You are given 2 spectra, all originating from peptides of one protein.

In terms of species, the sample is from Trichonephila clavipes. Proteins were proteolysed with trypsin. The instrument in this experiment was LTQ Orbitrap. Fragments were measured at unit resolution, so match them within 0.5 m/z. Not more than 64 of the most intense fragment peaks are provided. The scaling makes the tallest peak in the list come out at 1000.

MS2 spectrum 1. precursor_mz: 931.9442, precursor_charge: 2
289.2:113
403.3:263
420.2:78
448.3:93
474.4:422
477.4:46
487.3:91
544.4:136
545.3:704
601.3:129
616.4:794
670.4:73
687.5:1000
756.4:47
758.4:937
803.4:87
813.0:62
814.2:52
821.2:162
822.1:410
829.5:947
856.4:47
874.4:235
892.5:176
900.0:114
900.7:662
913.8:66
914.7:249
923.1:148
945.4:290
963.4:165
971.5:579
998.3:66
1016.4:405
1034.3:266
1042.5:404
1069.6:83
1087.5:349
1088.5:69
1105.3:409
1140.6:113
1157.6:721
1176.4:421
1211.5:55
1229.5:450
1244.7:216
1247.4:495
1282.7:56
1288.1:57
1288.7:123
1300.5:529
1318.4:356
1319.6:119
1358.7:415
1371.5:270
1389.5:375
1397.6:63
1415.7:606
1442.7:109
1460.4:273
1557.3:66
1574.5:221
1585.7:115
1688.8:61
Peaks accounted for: y(3) 289.2 | y(4) 403.3 | y(5) 474.4 | y(6) 545.3 | y(7) 616.4 | y(8) 687.5 | y(9) 758.4 | y(10) 829.5 | y(16) 1358.7 | y(17) 1415.7 | y(19) 1585.7 | y(20) 2+ 822.1 | b(5) 448.3 | b(12) 1034.3 | b(13) 1105.3 | b(14) 1176.4 | b(15) 1247.4 | b(16) 1318.4 | b(17) 1389.5 | b(19) 1574.5 | b(21) 1688.8 | y(8)-NH3 670.4 | y(17)-H2O 1397.6 | y(20)-H2O 2+ 813.0 | b(12)-H2O 1016.4 | b(13)-H2O 1087.5 | b(15)-H2O 1229.5 | b(16)-H2O 1300.5 | b(17)-H2O 1371.5 | b(18)-H2O 1442.7 | a(5) 420.2 | a(6) 477.4 | b(6)-H2O or y(12) 2+ 487.3 | parent-H2O 2+ 923.1
Suggested sequence: GYGGLGRGGDSGAAAAAANGGR
Probability: 99%

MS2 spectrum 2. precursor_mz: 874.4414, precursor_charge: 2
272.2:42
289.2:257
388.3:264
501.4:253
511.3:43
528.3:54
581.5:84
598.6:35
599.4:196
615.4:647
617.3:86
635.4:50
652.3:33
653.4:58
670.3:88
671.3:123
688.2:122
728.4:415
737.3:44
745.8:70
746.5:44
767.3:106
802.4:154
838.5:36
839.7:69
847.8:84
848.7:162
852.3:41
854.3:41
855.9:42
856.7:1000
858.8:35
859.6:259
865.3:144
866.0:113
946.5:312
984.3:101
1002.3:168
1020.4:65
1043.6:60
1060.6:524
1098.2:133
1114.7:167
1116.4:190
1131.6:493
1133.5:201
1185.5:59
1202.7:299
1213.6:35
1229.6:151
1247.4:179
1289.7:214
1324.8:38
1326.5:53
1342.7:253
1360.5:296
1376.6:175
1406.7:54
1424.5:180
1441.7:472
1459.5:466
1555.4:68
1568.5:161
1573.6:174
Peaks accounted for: y(2) 289.2 | y(3) 388.3 | y(4) 501.4 | y(5) 615.4 | y(6) 728.4 | y(7) 859.6 | y(8) 946.5 | y(9) 1060.6 | y(10) 1131.6 | y(11) 1202.7 | y(12) 1289.7 | y(13) 1376.6 | y(14) 2+ 745.8 | b(7) 617.3 | b(8) 688.2 | b(11) 1020.4 | b(12) 1133.5 | b(13) 1247.4 | b(16) 1573.6 | y(2)-NH3 272.2 | y(9)-NH3 1043.6 | b(6)-H2O 528.3 | b(7)-H2O 599.4 | b(8)-H2O 670.3 | b(8)-NH3 671.3 | b(12)-NH3 1116.4 | b(13)-H2O 1229.6 | b(14)-H2O 1342.7 | b(15)-H2O 1441.7 | b(9) or y(15) 2+ 802.4 | parent-H2O 2+ 865.3
Suggested sequence: SGLNSSAANSMLNLVNR
Probability: 99%

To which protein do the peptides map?
Major ampullate spidroin 3B variant 3 (MaSp3B3, A0A8X6WIM3).